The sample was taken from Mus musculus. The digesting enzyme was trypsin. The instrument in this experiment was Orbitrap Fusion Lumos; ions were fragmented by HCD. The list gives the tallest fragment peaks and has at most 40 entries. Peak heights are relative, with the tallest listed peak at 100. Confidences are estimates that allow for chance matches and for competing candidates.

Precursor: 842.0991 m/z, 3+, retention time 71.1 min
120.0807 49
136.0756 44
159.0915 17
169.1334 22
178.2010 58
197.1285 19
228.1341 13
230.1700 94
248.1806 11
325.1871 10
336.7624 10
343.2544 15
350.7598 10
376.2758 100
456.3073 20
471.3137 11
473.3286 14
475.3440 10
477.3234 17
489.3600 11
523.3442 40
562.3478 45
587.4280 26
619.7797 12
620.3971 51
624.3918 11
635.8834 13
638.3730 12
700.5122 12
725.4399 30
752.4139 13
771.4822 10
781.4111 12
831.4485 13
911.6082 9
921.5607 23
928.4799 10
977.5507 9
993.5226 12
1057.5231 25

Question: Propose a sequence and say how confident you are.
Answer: (+229.16)-IQM(+15.99)YFEWSDGTPVTFTK(+229.16) (99%)

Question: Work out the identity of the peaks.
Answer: 376.2758 [y1], 477.3234 [y2], 624.3918 [y3], 725.4399 [y4], 921.5607 [y6], 343.2544 [b1], 471.3137 [b2], 781.4111 [b4], 928.4799 [b5], 1057.5231 [b6], 993.5226 [b6-64], 120.0807 [imm(F)], 136.0756 [imm(Y)], 159.0915 [imm(W)], 230.1700 [cleaved tag]